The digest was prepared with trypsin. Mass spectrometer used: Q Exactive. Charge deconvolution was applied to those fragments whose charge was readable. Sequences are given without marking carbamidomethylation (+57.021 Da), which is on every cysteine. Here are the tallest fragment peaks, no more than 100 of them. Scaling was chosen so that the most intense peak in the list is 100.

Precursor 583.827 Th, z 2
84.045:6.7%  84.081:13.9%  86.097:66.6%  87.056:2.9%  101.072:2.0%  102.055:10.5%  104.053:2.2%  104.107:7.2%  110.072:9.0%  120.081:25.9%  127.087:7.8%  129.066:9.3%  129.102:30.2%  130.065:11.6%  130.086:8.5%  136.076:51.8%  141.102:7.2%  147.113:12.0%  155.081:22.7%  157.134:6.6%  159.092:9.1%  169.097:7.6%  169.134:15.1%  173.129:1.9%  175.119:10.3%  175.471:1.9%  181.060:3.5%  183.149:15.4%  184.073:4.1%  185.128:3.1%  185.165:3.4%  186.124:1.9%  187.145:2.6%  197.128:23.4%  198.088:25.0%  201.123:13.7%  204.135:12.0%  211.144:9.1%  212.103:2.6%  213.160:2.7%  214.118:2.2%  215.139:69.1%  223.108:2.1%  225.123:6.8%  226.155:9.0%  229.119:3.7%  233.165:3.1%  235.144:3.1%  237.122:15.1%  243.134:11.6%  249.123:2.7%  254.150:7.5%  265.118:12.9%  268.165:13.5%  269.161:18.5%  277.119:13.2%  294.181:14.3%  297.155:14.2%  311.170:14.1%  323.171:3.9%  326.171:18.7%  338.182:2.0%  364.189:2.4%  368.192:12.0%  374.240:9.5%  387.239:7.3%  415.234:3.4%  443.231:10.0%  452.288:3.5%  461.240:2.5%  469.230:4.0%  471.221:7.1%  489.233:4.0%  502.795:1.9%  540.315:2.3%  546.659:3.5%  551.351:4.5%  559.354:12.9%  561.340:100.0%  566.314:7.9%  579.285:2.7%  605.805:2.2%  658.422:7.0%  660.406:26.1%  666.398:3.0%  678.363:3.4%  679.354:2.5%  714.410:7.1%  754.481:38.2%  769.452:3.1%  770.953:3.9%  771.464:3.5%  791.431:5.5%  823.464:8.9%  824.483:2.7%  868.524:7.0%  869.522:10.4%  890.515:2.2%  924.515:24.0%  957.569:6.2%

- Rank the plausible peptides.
  EITYVPGLFK, 0.99

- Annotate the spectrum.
    84.05 imm(E-H2O)
  84.08 imm(K-NH3)
  86.10 imm(L/I)
  102.06 a1
  120.08 imm(F)
  127.09 int(PG-CO)
  129.10 y1-H2O
  130.09 y1-NH3
  136.08 imm(Y)
  147.11 y1
  155.08 int(PG)
  169.13 int(VP-CO)
  197.13 int(VP)
  215.14 a2
  225.12 b2-H2O
  237.12 int(TY-CO)
  243.13 b2
  254.15 int(VPG)
  265.12 int(TY)
  268.17 int(PGL)
  294.18 y2
  326.17 b3-H2O
  364.19 int(TYV)
  415.23 int(PGLF)
  461.24 int(TYVP)
  489.23 b4-H2O
  561.34 y5
  660.41 y6
  823.46 y7
  924.52 y8

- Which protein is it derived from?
  DNA topoisomerase 2 (NEMVEDRAFT_v1g162970, A7RUU5), residues 82 to 91.

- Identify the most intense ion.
  mz=561.340; ion=y5; description=the last 5 residues (PGLFK), charge 1+